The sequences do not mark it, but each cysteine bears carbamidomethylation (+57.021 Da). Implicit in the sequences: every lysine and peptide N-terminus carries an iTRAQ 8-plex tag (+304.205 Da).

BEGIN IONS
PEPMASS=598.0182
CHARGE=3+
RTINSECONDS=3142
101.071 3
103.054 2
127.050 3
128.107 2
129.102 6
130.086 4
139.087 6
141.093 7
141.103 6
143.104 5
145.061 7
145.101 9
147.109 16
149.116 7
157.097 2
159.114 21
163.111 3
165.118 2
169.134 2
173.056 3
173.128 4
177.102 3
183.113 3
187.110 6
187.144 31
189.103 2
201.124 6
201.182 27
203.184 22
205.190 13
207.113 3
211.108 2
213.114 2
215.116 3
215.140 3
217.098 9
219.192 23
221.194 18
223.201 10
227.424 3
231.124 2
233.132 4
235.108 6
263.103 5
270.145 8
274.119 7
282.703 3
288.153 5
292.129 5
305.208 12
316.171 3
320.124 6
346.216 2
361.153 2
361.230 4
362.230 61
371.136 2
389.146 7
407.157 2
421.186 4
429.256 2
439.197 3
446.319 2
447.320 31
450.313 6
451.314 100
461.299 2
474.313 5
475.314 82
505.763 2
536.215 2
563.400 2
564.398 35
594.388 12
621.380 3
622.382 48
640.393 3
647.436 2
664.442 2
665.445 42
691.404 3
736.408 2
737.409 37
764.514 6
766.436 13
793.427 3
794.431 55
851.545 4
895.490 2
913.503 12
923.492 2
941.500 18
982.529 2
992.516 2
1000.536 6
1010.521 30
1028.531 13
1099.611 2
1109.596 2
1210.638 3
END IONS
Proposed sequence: GIFN[+0.9840]GFSVTLK (99%)
Molecular formula: C70[13C]14H134N18[15N]2O22; Calculated mass: 1791.0392 Da; Intensity explained: 67%; Bonds covered: 10 of 10; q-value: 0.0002; Protein: Solute carrier family 25 member 3 (SLC25A3, A0A452G9E1); Residues: 102-112; Protein's organism: Capra hircus; Residues whose order the peaks leave open: none
Peaks accounted for: 145.06 -> int N[+0.9840]G-28 | 173.06 -> int N[+0.9840]G | 173.13 -> int VT-28 | 183.11 -> int VT-18 | 201.12 -> int VT | 207.11 -> int FS-28 | 217.10 -> int FS-18 | 235.11 -> int FS | 263.10 -> int FN[+0.9840] | 270.15 -> int SVT-18 | 274.12 -> int GFS-18 | 282.70 -> y2^2 | 288.15 -> int SVT | 292.13 -> int GFS | 305.21 -> cleaved tag | 320.12 -> int FN[+0.9840]G | 362.23 -> b1 | 447.32 -> a2 | 451.31 -> y1 | 475.31 -> b2 | 564.40 -> y2 | 594.39 -> a3 | 622.38 -> b3 | 647.44 -> y3-18 | 665.45 -> y3 | 737.41 -> b4 | 764.51 -> y4 | 766.44 -> a5 | 794.43 -> b5 | 851.55 -> y5 | 913.50 -> a6 | 923.49 -> b6-18 | 941.50 -> b6 | 1000.54 -> a7 | 1010.52 -> b7-18 | 1028.53 -> b7 | 1109.60 -> b8-18 | 1210.64 -> b9-18

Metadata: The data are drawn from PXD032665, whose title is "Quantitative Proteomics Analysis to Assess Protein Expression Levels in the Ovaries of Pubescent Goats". Species sampled: Capra hircus. Sample conditions: strain: Anhui white goat; material: ovary; itraq mix: prepubertal and pubertal ovaries. The proteins underwent trypsin digestion. Run on Q Exactive HF.